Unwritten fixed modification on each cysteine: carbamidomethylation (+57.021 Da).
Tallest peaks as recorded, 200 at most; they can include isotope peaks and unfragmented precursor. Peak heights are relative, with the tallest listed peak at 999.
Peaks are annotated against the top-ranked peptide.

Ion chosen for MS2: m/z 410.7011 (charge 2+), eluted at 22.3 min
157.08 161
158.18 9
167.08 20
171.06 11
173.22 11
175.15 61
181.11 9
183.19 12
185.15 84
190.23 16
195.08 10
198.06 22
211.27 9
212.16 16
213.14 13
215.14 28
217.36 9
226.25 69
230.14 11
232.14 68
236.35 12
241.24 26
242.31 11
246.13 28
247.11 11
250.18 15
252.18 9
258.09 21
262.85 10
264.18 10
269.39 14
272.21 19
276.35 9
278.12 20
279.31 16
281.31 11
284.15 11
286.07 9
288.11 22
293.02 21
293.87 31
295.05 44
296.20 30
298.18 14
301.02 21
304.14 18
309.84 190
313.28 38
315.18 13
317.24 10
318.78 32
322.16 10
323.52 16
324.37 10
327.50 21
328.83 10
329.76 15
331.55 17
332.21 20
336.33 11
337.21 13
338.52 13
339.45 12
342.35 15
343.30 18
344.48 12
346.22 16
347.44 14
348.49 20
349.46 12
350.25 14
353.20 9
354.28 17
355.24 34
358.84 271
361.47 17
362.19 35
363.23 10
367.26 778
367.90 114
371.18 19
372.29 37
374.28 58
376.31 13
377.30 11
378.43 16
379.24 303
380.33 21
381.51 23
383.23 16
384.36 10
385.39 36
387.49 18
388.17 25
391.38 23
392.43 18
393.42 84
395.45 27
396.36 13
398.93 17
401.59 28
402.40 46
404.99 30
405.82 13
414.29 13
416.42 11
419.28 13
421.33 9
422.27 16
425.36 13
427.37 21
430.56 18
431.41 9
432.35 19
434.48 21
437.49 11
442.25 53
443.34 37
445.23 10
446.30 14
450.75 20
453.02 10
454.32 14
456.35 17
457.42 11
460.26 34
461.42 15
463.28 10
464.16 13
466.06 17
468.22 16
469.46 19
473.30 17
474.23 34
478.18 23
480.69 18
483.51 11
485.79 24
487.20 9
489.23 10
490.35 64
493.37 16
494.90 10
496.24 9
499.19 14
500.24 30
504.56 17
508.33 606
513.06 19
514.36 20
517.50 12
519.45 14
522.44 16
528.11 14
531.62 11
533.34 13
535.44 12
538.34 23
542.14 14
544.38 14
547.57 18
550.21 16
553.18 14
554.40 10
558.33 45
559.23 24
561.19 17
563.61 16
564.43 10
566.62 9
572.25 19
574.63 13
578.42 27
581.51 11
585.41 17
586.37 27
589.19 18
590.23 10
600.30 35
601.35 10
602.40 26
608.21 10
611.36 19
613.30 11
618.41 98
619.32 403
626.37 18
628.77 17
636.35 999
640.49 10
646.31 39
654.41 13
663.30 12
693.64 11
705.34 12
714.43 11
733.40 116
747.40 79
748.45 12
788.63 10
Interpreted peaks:
- a2 or y1-H2O, 157.08
- y1, 175.15
- b2, 185.15
- y2-NH3, 215.14
- y2, 232.14
- y5-H2O(2+), 309.84
- b3, 313.28
- y3-NH3, 362.19
- y3-NH3+i, 363.23
- y6(2+), 367.26
- y3, 379.24
- y3+i, 380.33
- b4, 442.25
- y4-H2O, 490.35
- y4, 508.33
- y5-H2O or a6, 618.41
- y5-NH3, 619.32
- y5, 636.35
- b6, 646.31
- y6, 733.40
What it could be:
* SPQEFGR (prob. 99%)
Modified residues: none
Chemical formula: C35H53N11O12
Theoretical neutral mass: 819.3875 Da
Intensity explained: 54%
Bond coverage: 6 of 6
Precursor neutral mass: 819.388 Da

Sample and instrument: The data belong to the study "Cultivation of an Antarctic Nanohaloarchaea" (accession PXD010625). Recorded for this sample: run type: fraction series; organism: Candidatus Nanohaloarchaeum antarcticus with Halorubrum lacusprofundi (enrichment co-culture); material: cells (whole cell protein extract); extract: SDS-PAGE gel slice, in-gel trypsin digest; fraction: gel slice 52-95 kDa. Digested with trypsin. Which instrument? Orbitrap Fusion Lumos. Low-resolution MS/MS; allow 0.5 m/z on fragment masses.